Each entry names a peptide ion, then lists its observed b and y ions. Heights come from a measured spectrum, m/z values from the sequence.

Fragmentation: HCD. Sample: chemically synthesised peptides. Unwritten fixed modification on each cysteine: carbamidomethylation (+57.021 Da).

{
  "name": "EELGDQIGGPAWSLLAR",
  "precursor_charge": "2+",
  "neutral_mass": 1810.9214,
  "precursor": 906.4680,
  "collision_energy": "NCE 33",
  "peaks": {"175.119": [17, "y1"], "259.092": [19, "b2"], "359.240": [5, "y3"], "472.324": [5, "y4"], "559.356": [11, "y5"], "672.284": [5, "b6"], "745.436": [9, "y6"], "913.525": [18, "y8"], "970.547": [19, "y9"], "1027.568": [100, "y10"], "1140.652": [25, "y11"], "1268.711": [9, "y12"], "1440.759": [13, "y14"]}
}

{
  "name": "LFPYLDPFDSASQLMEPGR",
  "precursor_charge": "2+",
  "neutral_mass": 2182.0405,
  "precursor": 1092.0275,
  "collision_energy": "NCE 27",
  "peaks": {"175.119": [2, "y1"], "261.160": [7, "b2"], "329.193": [32, "y3"], "358.213": [2, "b3"], "458.236": [11, "y4"], "521.276": [6, "b4"], "589.276": [6, "y5"], "634.360": [8, "b5"], "702.360": [4, "y6"], "717.838": [6, "y13++"], "749.387": [7, "b6"], "830.419": [4, "y7"], "913.425": [2, "y16++"], "917.451": [8, "y8"], "961.951": [100, "y17++"], "988.488": [4, "y9"], "1035.485": [7, "y18++"], "1075.520": [15, "y10"], "1190.547": [5, "y11"], "1337.615": [3, "y12"], "1434.668": [63, "y13"], "1549.695": [23, "y14"], "1662.779": [8, "y15"], "1825.843": [3, "y16"], "1922.895": [4, "y17"]}
}

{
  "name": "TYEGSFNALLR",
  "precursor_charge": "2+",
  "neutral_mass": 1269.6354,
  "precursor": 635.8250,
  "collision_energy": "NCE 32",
  "peaks": {"175.119": [11, "y1"], "265.118": [45, "b2"], "288.203": [8, "y2"], "367.221": [1, "y6++"], "394.161": [5, "b3"], "401.287": [7, "y3"], "451.182": [1, "b4"], "472.324": [9, "y4"], "503.769": [1, "y9++"], "538.214": [1, "b5"], "585.301": [1, "y10++"], "586.367": [15, "y5"], "733.436": [17, "y6"], "820.468": [14, "y7"], "870.363": [1, "b8"], "877.489": [75, "y8"], "1006.532": [100, "y9"], "1169.595": [2, "y10"]}
}

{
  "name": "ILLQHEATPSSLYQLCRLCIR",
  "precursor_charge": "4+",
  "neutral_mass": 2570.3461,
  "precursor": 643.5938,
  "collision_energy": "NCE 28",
  "peaks": {"175.119": [3, "y1"], "227.175": [22, "b2"], "340.259": [1, "b3"], "367.713": [3, "b6++"], "403.232": [3, "b7++"], "453.756": [3, "b8++"], "495.770": [4, "y7++"], "555.957": [50, "y13+++"], "559.800": [8, "y8++"], "561.318": [1, "y4"], "589.640": [3, "y14+++"], "605.377": [1, "b5"], "641.331": [27, "y9++"], "697.873": [15, "y10++"], "702.019": [23, "y17+++"], "734.420": [5, "b6"], "741.389": [39, "y11++"], "744.705": [2, "y18+++"], "782.400": [33, "y19+++"], "784.905": [45, "y12++"], "791.417": [2, "b14++"], "805.457": [12, "b7"], "820.095": [28, "y20+++"], "833.432": [100, "y13++"], "883.956": [11, "y14++"], "906.504": [19, "b8"], "919.474": [17, "y15++"], "983.995": [13, "y16++"], "1052.525": [12, "y17++"]}
}